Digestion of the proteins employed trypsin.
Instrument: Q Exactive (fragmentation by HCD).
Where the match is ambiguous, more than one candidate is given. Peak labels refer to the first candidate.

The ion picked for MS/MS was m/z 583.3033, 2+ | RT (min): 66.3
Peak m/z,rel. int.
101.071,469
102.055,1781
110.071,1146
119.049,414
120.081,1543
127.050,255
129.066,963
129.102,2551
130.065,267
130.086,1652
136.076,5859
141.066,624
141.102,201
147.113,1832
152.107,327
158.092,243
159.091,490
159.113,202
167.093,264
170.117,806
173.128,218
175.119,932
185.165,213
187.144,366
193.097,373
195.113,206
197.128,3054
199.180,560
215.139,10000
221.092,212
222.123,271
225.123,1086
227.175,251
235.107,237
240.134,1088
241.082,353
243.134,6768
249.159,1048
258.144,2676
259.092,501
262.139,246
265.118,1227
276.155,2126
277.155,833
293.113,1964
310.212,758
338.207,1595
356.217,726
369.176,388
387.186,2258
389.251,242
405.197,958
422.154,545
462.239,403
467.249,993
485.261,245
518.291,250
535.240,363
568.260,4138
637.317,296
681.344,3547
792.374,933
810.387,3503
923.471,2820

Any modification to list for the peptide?
No modification to report.

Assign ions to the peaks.
147.11 -> y1 +K, 276.16 -> y2 +E, 405.20 -> y3 +E, 568.26 -> y4 +Y, 681.34 -> y5 +I, 810.39 -> y6 +E, 923.47 -> y7 +L, 462.24 -> y7^2+, 243.13 -> b2 +EL, 356.22 -> b3 +L, 485.26 -> b4 +E, 129.10 -> y1-18, 130.09 -> y1-17, 258.14 -> y2-18, 387.19 -> y3-18, 792.37 -> y6-18, 225.12 -> b2-18, 338.21 -> b3-18, 467.25 -> b4-18, 102.06 -> a1, 215.14 -> a2, 199.18 -> int. LL-28, 227.18 -> int. LL, 241.08 -> int. EE-18, 249.16 -> int. IY-28, 259.09 -> int. EE, 265.12 -> int. YE-28, 277.16 -> int. IY, 293.11 -> int. YE, 422.15 -> int. YEE, 535.24 -> int. EIYE, 136.08 -> immonium Y

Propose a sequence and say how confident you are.
ELLEIYEEK
Assignment confidence: 0.99
Alternatives: nothing close